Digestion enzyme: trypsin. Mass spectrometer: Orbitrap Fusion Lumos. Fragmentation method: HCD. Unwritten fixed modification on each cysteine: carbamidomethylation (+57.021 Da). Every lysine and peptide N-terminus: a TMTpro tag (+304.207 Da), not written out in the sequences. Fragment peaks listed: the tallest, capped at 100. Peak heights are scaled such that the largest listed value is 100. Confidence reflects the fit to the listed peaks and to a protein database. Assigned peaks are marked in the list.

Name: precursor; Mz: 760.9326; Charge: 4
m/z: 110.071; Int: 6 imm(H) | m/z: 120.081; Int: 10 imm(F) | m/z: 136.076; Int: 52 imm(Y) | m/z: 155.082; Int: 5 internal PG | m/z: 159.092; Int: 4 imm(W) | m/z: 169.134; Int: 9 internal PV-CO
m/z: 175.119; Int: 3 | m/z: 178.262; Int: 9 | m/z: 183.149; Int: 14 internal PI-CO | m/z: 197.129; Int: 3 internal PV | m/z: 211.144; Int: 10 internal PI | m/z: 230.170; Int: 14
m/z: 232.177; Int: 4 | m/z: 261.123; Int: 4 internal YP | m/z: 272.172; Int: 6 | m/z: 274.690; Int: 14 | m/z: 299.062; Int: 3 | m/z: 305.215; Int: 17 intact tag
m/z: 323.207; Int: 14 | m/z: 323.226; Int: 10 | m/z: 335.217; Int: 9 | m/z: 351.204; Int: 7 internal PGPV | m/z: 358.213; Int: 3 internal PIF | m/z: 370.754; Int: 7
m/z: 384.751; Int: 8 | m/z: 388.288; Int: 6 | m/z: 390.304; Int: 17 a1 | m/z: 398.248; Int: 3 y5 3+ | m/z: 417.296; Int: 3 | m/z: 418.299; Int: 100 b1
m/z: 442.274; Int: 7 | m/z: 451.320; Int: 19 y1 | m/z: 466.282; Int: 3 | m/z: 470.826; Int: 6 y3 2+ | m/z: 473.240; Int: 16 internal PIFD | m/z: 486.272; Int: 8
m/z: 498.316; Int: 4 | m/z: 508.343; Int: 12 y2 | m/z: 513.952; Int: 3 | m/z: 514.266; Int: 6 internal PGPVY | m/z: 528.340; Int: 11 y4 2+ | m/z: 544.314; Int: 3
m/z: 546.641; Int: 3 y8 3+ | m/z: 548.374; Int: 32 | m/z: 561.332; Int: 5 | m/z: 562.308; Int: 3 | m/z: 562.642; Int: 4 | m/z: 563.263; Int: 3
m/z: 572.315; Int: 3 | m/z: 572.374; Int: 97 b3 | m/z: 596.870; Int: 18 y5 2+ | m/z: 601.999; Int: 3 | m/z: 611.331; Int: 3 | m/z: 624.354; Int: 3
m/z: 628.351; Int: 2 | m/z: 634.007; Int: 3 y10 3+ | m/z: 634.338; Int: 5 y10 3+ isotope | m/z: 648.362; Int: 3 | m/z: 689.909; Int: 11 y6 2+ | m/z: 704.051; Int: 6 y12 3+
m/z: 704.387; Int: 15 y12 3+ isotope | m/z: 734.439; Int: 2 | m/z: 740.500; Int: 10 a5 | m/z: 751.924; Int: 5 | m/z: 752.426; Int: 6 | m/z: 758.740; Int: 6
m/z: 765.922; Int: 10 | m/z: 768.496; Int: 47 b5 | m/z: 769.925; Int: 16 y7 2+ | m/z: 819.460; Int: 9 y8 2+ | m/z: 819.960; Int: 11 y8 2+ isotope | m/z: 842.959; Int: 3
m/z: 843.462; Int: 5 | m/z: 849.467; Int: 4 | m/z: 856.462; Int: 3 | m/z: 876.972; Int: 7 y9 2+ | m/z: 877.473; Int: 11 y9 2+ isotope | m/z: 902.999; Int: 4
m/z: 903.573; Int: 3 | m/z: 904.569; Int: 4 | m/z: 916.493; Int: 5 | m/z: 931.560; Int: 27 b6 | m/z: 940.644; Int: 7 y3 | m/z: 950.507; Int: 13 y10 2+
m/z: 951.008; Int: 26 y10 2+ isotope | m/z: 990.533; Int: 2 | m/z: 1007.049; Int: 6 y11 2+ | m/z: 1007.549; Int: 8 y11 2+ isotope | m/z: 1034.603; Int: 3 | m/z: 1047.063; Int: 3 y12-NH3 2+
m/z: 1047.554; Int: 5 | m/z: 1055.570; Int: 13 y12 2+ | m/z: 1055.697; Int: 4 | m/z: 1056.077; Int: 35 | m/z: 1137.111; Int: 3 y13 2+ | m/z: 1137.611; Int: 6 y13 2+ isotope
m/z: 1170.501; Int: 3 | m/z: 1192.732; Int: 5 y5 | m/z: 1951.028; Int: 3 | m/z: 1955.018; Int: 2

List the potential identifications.
LPGPVYPIFDVCWHDKGK [very strong, 99%]